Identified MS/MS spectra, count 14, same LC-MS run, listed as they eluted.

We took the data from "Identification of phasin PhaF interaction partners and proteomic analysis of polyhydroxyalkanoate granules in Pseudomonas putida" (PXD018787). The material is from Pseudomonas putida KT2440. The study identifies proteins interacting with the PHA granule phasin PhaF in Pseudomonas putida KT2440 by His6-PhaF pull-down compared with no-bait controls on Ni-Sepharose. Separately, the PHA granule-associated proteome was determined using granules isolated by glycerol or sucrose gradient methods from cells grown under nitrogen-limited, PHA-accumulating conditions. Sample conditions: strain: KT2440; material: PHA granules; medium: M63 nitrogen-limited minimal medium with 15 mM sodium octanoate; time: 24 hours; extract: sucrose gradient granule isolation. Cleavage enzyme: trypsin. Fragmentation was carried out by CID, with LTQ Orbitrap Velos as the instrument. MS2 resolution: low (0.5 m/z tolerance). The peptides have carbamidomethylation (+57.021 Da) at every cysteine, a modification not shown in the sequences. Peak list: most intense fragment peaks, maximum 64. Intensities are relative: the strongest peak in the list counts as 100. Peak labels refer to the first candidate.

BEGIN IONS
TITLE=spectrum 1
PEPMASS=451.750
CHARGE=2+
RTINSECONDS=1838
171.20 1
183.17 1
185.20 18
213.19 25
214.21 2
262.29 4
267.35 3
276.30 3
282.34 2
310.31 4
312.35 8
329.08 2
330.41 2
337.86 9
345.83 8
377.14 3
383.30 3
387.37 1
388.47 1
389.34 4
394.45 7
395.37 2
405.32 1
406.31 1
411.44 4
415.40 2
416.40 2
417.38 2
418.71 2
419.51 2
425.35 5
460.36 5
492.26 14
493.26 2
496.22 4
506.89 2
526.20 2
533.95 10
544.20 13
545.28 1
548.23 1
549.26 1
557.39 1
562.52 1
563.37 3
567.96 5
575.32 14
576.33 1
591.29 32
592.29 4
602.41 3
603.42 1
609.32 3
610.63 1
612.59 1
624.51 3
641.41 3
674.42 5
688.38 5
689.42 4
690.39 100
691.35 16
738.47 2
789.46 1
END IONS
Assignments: 690.39: y6, 591.29: y5, 213.19: b2, 185.20: a2, 691.35: y6 13C, 492.26: y4, 345.83: y6++, 312.35: b3, 262.29: y2, 411.44: b4, 592.29: y5 13C, 383.30: a4, 641.41: b6, 377.14: y3, 493.26: y4 13C
ID: LVVVDDSR, 99%
Elemental formula: C38H67N11O14
Theoretical neutral mass: 901.4869 Da
Precursor neutral mass: 901.485 Da

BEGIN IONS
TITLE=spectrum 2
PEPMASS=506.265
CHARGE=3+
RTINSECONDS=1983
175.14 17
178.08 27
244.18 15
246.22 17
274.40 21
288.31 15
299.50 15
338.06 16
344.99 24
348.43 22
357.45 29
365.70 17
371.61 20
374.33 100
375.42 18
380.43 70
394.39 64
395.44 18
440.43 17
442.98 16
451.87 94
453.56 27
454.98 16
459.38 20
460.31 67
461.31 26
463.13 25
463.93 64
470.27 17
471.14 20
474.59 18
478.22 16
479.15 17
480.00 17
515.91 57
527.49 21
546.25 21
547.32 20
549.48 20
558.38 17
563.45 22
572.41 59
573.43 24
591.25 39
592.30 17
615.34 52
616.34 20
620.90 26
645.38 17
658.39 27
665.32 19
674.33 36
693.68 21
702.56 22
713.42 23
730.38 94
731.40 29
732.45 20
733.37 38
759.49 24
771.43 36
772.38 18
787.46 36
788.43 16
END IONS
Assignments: 374.33: y3, 451.87: b9++, 730.38: y6, 463.93: y8++, 394.39: b8++, 572.41: b11++, 515.91: b10++, 615.34: y5, 591.25: b6, 787.46: b8, 731.40: y6 13C, 702.56: y13++, 616.34: y5 13C, 375.42: y3 13C, 175.14: y1, 470.27: y4-NH3, 246.22: y2, 592.30: b6 13C, 788.43: b8 13C
ID: LPGHGEPVDQLQAR, 99%
Elemental formula: C65H105N21O21
Theoretical neutral mass: 1515.7794 Da
Precursor neutral mass: 1515.773 Da

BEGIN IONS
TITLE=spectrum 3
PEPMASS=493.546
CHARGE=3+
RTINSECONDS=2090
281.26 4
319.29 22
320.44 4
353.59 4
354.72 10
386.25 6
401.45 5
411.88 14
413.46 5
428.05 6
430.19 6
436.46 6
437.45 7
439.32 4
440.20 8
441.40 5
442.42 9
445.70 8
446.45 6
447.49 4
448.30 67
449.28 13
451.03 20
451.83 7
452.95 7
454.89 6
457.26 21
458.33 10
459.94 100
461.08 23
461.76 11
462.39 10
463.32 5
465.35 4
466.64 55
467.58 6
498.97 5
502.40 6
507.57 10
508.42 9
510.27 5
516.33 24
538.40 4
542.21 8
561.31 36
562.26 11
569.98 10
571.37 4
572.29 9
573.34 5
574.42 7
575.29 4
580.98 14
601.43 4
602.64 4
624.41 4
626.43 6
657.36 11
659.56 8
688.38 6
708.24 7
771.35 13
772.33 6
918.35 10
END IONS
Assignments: 459.94: b8++, 448.30: y4, 561.31: y5, 516.33: b9++, 319.29: y3, 580.98: b10++, 411.88: y7++, 771.35: b7, 449.28: y4 13C, 562.26: y5 13C, 657.36: b6, 918.35: b8, 354.72: y6++, 386.25: b7++, 772.33: b7 13C, 510.27: b5, 624.41: b11++, 439.32: b4
ID: DHGEAFNM(+15.99)LESGR, 99%
Elemental formula: C60H91N19O23S
Theoretical neutral mass: 1477.6256 Da
Precursor neutral mass: 1477.616 Da

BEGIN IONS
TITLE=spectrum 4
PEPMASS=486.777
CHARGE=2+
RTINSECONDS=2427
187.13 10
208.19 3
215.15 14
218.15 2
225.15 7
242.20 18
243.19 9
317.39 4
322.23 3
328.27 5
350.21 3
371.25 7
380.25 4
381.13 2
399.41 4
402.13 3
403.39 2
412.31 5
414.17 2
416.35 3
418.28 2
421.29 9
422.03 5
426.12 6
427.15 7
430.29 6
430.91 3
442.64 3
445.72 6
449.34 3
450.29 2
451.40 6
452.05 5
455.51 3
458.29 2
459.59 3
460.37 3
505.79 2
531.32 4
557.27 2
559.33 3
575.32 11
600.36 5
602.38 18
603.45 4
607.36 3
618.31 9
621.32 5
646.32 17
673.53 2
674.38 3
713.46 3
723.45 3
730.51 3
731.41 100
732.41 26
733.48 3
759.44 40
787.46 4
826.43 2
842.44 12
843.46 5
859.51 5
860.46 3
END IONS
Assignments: 731.41: y6, 732.41: y6 13C, 602.38: y5, 242.20: b2, 842.44: y7-NH3, 421.29: y7-H2O++, 371.25: b3, 225.15: b2-NH3, 843.46: y7-NH3 13C, 859.51: y7, 317.39: y3, 603.45: y5 13C, 416.35: y4, 860.46: y7 13C, 713.46: y6-H2O, 218.15: y2, 557.27: b4, 826.43: b7
ID: LQEWVVAK, 99%
Elemental formula: C46H73N11O12
Theoretical neutral mass: 971.5440 Da
Precursor neutral mass: 971.539 Da

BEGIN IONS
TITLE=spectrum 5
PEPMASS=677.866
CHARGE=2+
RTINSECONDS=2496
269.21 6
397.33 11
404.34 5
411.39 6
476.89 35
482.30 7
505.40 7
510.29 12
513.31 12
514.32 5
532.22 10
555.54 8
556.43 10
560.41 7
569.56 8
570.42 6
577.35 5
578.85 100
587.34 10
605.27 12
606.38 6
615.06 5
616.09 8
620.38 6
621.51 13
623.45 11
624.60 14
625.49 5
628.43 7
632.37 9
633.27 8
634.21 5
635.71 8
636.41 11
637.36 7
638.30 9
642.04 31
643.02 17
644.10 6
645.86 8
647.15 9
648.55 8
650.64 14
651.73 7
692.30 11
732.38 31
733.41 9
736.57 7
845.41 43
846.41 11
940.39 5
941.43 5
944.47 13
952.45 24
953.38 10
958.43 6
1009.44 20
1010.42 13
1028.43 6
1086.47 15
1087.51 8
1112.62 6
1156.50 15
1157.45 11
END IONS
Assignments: 845.41: y8, 732.38: y7, 621.51: y12++, 944.47: y9, 510.29: b5, 605.27: b6-H2O, 623.45: b6, 846.41: y8 13C, 532.22: y5, 733.41: y7 13C, 482.30: a5, 404.34: y4
ID: LPAEVIAEQASAR, 99%
Elemental formula: C58H99N17O20
Theoretical neutral mass: 1353.7252 Da
Precursor neutral mass: 1353.717 Da

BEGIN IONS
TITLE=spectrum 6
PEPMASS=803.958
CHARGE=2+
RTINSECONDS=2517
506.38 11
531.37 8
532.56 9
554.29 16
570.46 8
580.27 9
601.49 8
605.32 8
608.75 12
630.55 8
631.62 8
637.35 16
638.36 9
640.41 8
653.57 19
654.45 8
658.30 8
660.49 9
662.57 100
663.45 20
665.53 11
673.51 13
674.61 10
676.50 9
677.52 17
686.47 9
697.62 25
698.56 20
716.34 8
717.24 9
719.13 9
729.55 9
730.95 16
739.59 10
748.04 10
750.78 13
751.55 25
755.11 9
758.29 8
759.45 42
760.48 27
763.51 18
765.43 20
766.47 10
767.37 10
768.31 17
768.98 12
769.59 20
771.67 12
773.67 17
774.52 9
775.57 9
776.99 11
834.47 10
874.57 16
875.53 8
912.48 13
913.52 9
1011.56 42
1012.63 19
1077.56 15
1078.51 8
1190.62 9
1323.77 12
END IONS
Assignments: 662.57: y12++, 759.45: y7, 1011.56: y9, 1012.63: y9 13C, 874.57: y8, 1323.77: y12, 506.38: y9++, 719.13: y13++, 660.49: y6, 570.46: y10++, 716.34: b7-NH3, 875.53: y8 13C, 531.37: y5
ID: LGIPSKHDVEALSIK, 99%
Elemental formula: C72H123N19O22
Theoretical neutral mass: 1605.9090 Da
Precursor neutral mass: 1605.901 Da

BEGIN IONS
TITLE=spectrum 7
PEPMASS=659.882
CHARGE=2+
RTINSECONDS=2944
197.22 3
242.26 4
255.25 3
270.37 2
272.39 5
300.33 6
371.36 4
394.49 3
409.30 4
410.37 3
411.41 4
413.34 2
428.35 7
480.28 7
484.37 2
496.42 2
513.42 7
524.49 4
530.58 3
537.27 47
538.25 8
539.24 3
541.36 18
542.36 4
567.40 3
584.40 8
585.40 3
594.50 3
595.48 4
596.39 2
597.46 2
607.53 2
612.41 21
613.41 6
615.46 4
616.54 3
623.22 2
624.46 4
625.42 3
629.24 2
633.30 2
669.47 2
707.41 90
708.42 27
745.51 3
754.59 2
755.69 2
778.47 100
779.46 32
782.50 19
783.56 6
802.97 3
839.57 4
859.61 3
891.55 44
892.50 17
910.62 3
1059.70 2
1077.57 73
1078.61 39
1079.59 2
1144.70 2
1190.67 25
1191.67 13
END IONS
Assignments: 778.47: y8, 707.41: y7, 1077.57: y10, 537.27: y5, 891.55: y9, 1078.61: y10 13C, 779.46: y8 13C, 708.42: y7 13C, 1190.67: y11, 612.41: b5, 782.50: b7, 541.36: b4, 892.50: y9 13C, 1191.67: y11 13C, 584.40: a5, 538.25: y5 13C, 513.42: a4, 480.28: y4, 428.35: b3, 783.56: b7 13C, 613.41: b5 13C, 595.48: b5-NH3, 242.26: b2, 409.30: y3, 839.57: b8, 542.36: b4 13C, 524.49: b4-NH3, 594.50: b5-H2O, 910.62: b9, 633.30: y6-NH3, 669.47: b6, 596.39: b5-NH3 13C, 1144.70: b11
ID: KIWLAGIGAYAR, 99%
Elemental formula: C63H99N17O14
Theoretical neutral mass: 1317.7557 Da
Precursor neutral mass: 1317.749 Da

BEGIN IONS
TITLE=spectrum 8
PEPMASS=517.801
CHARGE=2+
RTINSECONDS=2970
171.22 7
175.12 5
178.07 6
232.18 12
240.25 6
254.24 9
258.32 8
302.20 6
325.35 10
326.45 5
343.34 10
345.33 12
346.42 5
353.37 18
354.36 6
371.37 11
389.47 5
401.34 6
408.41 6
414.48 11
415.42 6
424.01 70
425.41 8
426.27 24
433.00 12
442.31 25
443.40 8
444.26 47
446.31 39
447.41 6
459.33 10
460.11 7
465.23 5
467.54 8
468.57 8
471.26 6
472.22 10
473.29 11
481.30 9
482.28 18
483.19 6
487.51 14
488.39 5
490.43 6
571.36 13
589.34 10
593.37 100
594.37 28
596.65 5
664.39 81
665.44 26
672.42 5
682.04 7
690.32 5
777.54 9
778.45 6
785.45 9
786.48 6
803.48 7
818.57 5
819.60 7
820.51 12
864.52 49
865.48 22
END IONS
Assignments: 593.37: y5, 664.39: y6, 424.01: y8-H2O++, 864.52: y8, 446.31: y4, 594.37: y5 13C, 665.44: y6 13C, 442.31: b5, 865.48: y8 13C, 571.36: b6-H2O, 345.33: y3, 433.00: y8++, 232.18: y2, 371.37: b4, 343.34: a4, 589.34: b6, 777.54: y7, 785.45: b8-H2O, 468.57: y9++, 258.32: b3, 443.40: b5 13C, 171.22: b2, 803.48: b8, 447.41: y4 13C, 240.25: b3-H2O, 786.48: b8-H2O 13C, 690.32: b7, 672.42: b7-H2O, 175.12: y1
ID: VASLAFTLGR, 99%
Elemental formula: C47H79N13O13
Theoretical neutral mass: 1033.5920 Da
Precursor neutral mass: 1033.587 Da

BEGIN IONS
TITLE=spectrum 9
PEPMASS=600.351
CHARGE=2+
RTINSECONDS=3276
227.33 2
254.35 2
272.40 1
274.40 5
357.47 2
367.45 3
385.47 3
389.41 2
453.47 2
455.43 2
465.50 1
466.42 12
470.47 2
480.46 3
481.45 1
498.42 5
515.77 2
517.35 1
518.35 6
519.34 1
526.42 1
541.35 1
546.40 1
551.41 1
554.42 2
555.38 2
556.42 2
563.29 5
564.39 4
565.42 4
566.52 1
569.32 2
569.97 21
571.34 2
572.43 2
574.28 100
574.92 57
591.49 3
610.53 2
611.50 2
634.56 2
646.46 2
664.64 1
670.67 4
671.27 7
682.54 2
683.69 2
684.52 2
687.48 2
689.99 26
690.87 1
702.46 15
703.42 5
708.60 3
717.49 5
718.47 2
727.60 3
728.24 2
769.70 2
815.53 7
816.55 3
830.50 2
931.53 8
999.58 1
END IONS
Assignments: 702.46: y6, 815.53: y7, 518.35: y4, 274.40: y2, 703.42: y6 13C, 498.42: b5, 480.46: b5-H2O, 591.49: precursor-H2O++, 367.45: b4-H2O, 385.47: b4, 816.55: y7 13C, 470.47: a5, 682.54: b7, 519.34: y4 13C, 481.45: b5-H2O 13C
ID: LSALLLAEDVR, 90%
Elemental formula: C53H94N14O17
Theoretical neutral mass: 1198.6921 Da
Precursor neutral mass: 1198.687 Da

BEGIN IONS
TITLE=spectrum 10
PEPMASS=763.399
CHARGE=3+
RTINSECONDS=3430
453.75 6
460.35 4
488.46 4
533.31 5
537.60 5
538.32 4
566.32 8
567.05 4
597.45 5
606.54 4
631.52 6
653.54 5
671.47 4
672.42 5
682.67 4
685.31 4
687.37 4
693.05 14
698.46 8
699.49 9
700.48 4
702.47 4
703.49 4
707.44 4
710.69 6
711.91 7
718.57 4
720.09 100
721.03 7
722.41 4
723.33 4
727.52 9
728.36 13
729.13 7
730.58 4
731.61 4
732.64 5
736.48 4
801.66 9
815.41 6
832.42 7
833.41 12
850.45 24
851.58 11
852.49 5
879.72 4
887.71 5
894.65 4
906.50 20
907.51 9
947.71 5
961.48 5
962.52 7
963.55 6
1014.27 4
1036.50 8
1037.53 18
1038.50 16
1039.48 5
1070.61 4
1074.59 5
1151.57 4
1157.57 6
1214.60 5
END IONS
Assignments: 720.09: y14++, 850.45: b8, 906.50: y8, 833.41: b8-NH3, 851.58: b8 13C, 907.51: y8 13C, 801.66: y15++, 566.32: y11++, 832.42: b8-H2O, 1157.57: b11, 1074.59: y10, 1214.60: b12, 488.46: y4, 671.47: y13++, 687.37: b7
ID: TELGNATYPPLGPAPGTYVLTR, 90%
Elemental formula: C104H162N26O32
Theoretical neutral mass: 2287.1848 Da
Precursor neutral mass: 2287.175 Da

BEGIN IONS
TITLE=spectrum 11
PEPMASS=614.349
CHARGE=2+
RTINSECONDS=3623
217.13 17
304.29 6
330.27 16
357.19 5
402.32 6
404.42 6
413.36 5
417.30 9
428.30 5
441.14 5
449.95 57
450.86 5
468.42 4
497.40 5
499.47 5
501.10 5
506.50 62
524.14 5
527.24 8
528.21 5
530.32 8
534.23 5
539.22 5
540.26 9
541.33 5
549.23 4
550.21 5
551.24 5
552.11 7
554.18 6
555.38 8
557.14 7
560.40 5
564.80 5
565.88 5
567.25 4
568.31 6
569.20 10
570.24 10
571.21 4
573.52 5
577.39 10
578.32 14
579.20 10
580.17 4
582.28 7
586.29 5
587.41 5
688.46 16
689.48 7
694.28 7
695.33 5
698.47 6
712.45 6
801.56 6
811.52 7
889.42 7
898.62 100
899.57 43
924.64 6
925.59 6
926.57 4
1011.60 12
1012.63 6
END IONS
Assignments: 898.62: y8, 506.50: y9++, 449.95: y8++, 899.57: y8 13C, 217.13: b2, 330.27: b3, 688.46: y6, 1011.60: y9, 417.30: y3, 540.26: b5, 530.32: y4, 811.52: b8, 689.48: y6 13C, 1012.63: y9 13C, 924.64: b9, 801.56: y7, 698.47: b7, 304.29: y2
ID: SELPLSALLER, 99%
Elemental formula: C54H94N14O18
Theoretical neutral mass: 1226.6871 Da
Precursor neutral mass: 1226.683 Da

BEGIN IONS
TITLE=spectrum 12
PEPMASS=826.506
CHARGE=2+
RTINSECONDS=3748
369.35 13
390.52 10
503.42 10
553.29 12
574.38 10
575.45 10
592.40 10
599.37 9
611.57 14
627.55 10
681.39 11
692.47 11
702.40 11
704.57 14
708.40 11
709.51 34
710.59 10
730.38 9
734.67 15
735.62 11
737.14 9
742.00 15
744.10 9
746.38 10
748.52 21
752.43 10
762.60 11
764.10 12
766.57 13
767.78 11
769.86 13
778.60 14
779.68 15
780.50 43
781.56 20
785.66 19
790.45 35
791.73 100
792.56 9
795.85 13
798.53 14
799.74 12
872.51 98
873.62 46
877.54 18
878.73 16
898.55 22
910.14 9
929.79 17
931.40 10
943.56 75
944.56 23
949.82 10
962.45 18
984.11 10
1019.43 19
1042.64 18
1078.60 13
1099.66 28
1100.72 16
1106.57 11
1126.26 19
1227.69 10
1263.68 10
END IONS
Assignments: 872.51: y9, 943.56: y10, 873.62: y9 13C, 780.50: b9, 709.51: b8, 1099.66: y12, 944.56: y10 13C, 781.56: b9 13C, 1042.64: y11, 1100.72: y12 13C, 1078.60: b12, 553.29: b6, 702.40: y7, 681.39: a8, 1227.69: y14, 592.40: b7-H2O, 503.42: y5, 710.59: b8 13C, 574.38: y6
ID: VLVLGAGVAGLQAIATAK, 99%
Elemental formula: C75H134N20O21
Theoretical neutral mass: 1651.0032 Da
Precursor neutral mass: 1650.997 Da

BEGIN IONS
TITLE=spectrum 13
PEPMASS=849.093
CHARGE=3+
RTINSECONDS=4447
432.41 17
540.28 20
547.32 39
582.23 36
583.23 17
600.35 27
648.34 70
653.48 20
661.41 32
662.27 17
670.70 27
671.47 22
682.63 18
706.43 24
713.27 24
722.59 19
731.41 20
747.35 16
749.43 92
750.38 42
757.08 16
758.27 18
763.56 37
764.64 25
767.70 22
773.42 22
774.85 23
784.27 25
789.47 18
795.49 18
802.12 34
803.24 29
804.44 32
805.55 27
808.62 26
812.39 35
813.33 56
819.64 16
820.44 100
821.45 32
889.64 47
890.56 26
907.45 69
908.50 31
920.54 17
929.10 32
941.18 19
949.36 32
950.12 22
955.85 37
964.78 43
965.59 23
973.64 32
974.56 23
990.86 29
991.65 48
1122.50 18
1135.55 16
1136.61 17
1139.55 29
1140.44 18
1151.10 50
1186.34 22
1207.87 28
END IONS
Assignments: 820.44: y7, 749.43: y6, 648.34: y5, 907.45: y8, 750.38: y6 13C, 547.32: y4, 763.56: b17++, 821.45: y7 13C, 949.36: b21++, 973.64: y19++, 661.41: b15-H2O++, 908.50: y8 13C, 1139.55: b13, 600.35: b7, 670.70: b15++, 1186.34: b25++, 731.41: y6-H2O, 1140.44: b13 13C, 432.41: y3, 1135.55: y10
ID: DLGGASVAGIQAVTVADLSATTDWAR, 90%
Elemental formula: C109H177N31O39
Theoretical neutral mass: 2544.2820 Da
Precursor neutral mass: 2544.257 Da

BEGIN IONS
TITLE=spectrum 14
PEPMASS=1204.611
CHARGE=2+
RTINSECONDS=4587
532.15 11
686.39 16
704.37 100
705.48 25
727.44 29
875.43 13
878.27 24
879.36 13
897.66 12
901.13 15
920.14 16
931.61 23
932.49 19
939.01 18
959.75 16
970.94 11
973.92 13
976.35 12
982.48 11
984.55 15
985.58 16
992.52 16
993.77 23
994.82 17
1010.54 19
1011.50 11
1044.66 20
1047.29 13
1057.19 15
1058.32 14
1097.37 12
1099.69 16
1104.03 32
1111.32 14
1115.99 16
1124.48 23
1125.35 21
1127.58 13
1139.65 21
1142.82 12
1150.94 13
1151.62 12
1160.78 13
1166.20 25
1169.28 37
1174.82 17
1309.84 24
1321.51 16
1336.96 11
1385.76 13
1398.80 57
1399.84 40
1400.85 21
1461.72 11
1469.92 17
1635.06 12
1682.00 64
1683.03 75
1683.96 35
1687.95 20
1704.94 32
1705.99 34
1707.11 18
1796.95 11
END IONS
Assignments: 704.37: y6, 1683.03: y16 13C, 1682.00: y16, 1398.80: y13, 1399.84: y13 13C, 1705.99: b17 13C, 1704.94: b17, 727.44: b7, 705.48: y6 13C, 931.61: y9, 1044.66: y10, 1687.95: b17-NH3, 1010.54: b10, 1469.92: y14, 686.39: y6-H2O, 992.52: b10-H2O, 982.48: a10, 1011.50: b10 13C
ID: DVQVDGLPDAPAWLGGIPFVGER, 90%
Elemental formula: C110H166N28O33
Theoretical neutral mass: 2407.2172 Da
Precursor neutral mass: 2407.207 Da